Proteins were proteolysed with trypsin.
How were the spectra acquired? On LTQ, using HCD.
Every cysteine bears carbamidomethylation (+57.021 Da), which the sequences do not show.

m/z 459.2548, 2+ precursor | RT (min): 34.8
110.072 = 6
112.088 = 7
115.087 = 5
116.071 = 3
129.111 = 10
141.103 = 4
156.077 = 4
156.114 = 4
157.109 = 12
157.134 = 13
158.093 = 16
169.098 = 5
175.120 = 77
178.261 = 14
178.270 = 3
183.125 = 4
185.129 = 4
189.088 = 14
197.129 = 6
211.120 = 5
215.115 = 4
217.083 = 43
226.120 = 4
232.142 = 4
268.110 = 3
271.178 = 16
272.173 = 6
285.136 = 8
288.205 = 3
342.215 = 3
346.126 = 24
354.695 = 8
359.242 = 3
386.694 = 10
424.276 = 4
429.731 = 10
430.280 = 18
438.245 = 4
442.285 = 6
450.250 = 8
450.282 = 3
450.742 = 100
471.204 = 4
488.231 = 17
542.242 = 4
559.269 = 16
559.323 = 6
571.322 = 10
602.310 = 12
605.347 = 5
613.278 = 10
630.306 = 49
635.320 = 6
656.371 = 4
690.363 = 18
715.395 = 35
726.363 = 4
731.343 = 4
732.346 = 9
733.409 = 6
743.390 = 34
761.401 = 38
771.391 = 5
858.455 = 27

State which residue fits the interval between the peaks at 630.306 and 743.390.
The interval measures 113.084 and matches leucine or isoleucine (L/I), residue mass 113.084.

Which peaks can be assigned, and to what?
175.120 y1 +R
288.205 y2 +L
359.242 y3 +A
430.280 y4 +A
559.323 y5 +E
690.363 y6 +M
761.401 y7 +A
488.231 b4
559.269 b5 +A
630.306 b6 +A
743.390 b7 +L
157.109 y1-H2O
158.093 y1-NH3
271.178 y2-NH3
342.215 y3-NH3
211.120 b2-NH3
471.204 b4-NH3
542.242 b5-NH3
613.278 b6-NH3
726.363 b7-NH3
602.310 a6
715.395 a7
450.250 p-H2O++
450.742 p-NH3++
157.134 int AL-CO
185.129 int AL
112.088 imm(R-NH3)

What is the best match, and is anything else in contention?
RAMEAALR, 99%

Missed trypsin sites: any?
1: after R1.

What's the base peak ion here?
m/z 450.742 corresponds to p-NH3++, i.e. the whole peptide after loss of ammonia.

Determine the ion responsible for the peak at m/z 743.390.
m/z 743.390 is due to b7, that is, the first 7 residues (RAMEAAL), charge 1+.